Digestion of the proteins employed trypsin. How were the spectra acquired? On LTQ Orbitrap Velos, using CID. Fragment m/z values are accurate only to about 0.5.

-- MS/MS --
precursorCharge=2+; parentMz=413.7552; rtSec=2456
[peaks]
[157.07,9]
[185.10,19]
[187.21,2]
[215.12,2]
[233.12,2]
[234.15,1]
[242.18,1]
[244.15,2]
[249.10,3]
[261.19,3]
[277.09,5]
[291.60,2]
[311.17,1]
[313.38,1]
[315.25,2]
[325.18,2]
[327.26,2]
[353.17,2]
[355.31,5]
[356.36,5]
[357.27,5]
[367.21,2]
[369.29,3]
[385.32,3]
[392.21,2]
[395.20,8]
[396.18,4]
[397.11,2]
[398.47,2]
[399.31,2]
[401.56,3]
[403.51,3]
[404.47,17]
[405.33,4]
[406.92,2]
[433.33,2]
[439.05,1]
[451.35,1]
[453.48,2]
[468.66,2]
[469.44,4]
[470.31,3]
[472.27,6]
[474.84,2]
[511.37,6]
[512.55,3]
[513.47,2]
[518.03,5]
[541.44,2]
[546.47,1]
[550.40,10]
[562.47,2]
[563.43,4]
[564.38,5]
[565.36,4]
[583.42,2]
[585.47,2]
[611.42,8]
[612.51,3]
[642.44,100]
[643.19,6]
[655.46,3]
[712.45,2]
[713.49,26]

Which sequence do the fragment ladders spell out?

With a charge of 2+, the precursor at m/z 413.7552 amounts to 825.496 Da as a neutral molecule.

Here is the y series, read from the C-terminus and starting from water plus a proton (19.018):
y2 244.15: +225.13 = possibly K/Q + P
y4 472.27: +228.12 = possibly D + L/I, or E + V, or M + P, or N + N
y5 585.47: +113.20 = L/I
y6 642.44: +56.97 = G
y7 713.49: +71.05 = A
From the last y ion up to MH+: 113.01 = L/I

b series | from N-terminus | start H+ (1.007):
b2 185.10: +184.09 = possibly A + L/I, or P + S
b4 355.31: +170.21 = possibly A + V, or G + L/I
b5 470.31: +115.00 = D
b6 583.42: +113.11 = L/I
Spacing between the final b ion and MH+ minus water: 225.07 = possibly K/Q + P

That gives LAGLDL<225.13>; these steps do not settle the rest. Mass does not tell L from I, so L stands for either.

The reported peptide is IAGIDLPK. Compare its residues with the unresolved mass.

PK accounts for the 225.13 gap (calc. 225.148).
Peptide mass: 825.496 Da (calculated).

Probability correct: 0.99
Ion assignments: 244.15 is y2, 472.27 is y4, 585.47 is y5, 642.44 is y6, 713.49 is y7, 185.10 is b2, 355.31 is b4, 470.31 is b5, 583.42 is b6, 157.07 is a2, 327.26 is a4